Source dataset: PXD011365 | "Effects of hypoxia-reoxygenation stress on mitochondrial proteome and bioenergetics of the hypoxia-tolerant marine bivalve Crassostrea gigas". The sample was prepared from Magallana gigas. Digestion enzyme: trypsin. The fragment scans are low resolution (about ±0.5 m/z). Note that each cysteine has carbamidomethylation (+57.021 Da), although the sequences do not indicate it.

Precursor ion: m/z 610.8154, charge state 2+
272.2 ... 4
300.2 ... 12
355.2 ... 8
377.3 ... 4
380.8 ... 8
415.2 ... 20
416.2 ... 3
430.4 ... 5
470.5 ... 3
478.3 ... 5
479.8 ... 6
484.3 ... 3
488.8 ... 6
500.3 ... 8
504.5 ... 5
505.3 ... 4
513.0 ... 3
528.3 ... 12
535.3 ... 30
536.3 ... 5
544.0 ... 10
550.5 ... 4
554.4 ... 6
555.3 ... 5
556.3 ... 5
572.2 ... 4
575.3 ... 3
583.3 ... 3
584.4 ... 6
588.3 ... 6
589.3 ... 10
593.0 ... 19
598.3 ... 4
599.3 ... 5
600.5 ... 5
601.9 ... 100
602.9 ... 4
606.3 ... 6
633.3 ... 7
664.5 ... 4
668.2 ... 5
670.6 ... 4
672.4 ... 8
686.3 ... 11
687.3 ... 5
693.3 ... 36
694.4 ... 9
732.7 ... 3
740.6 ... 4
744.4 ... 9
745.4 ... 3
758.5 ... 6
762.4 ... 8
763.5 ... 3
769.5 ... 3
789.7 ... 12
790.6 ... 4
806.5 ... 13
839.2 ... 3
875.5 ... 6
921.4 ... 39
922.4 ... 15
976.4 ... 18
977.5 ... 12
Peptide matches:
1) LWDLSAGTTTR (0.99)
Mods: none; Molecular formula: C53H85N15O18; Precursor error: -2.8 ppm; Share of listed intensity explained: 58%
Marked peaks:
272.2 ... 4 [a2]
300.2 ... 12 [b2]
355.2 ... 8 [unassigned]
377.3 ... 4 [y3]
380.8 ... 8 [unassigned]
415.2 ... 20 [b3]
416.2 ... 3 [b3 iso1]
430.4 ... 5 [unassigned]
470.5 ... 3 [unassigned]
478.3 ... 5 [y4]
479.8 ... 6 [unassigned]
484.3 ... 3 [unassigned]
488.8 ... 6 [unassigned]
500.3 ... 8 [a4]
504.5 ... 5 [unassigned]
505.3 ... 4 [unassigned]
513.0 ... 3 [unassigned]
528.3 ... 12 [b4]
535.3 ... 30 [y5]
536.3 ... 5 [y5 iso1]
544.0 ... 10 [unassigned]
550.5 ... 4 [unassigned]
554.4 ... 6 [unassigned]
555.3 ... 5 [unassigned]
556.3 ... 5 [unassigned]
572.2 ... 4 [unassigned]
575.3 ... 3 [unassigned]
583.3 ... 3 [unassigned]
584.4 ... 6 [unassigned]
588.3 ... 6 [y6-H2O]
589.3 ... 10 [y6-NH3]
593.0 ... 19 [unassigned]
598.3 ... 4 [unassigned]
599.3 ... 5 [unassigned]
600.5 ... 5 [unassigned]
601.9 ... 100 [parent-H2O++]
602.9 ... 4 [unassigned]
606.3 ... 6 [y6]
633.3 ... 7 [unassigned]
664.5 ... 4 [unassigned]
668.2 ... 5 [b6-H2O]
670.6 ... 4 [unassigned]
672.4 ... 8 [unassigned]
686.3 ... 11 [b6]
687.3 ... 5 [b6 iso1]
693.3 ... 36 [y7]
694.4 ... 9 [y7 iso1]
732.7 ... 3 [unassigned]
740.6 ... 4 [unassigned]
744.4 ... 9 [unassigned]
745.4 ... 3 [unassigned]
758.5 ... 6 [unassigned]
762.4 ... 8 [unassigned]
763.5 ... 3 [unassigned]
769.5 ... 3 [unassigned]
789.7 ... 12 [unassigned]
790.6 ... 4 [unassigned]
806.5 ... 13 [y8]
839.2 ... 3 [unassigned]
875.5 ... 6 [unassigned]
921.4 ... 39 [y9]
922.4 ... 15 [y9 iso1]
976.4 ... 18 [unassigned]
977.5 ... 12 [unassigned]